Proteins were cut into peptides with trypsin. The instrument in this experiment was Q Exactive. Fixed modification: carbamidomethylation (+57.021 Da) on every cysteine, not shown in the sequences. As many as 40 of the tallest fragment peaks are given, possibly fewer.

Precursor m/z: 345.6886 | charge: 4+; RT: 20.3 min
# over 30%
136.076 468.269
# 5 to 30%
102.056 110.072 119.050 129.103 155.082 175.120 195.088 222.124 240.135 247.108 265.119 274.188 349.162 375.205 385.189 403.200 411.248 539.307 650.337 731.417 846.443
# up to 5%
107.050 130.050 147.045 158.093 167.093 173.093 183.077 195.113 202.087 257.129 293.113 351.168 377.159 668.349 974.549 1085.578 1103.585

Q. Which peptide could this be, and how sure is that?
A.
1. YIEKDSALERR (very strong, 99%)

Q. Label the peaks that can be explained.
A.
mz,ion
175.12,y1
731.42,y6
846.44,y7
974.55,y8
1103.59,y9
158.09,y1-NH3
222.12,y3-NH3²⁺
1085.58,y9-H2O
102.06,Imm-E
136.08,Imm-Y
Probable second peptide in the scan: EKYEYEAGHVR, charge 4, m/z 345.92; its peaks: y2 274.19, y3 411.25, y4 468.27, y5 539.31, y6 668.35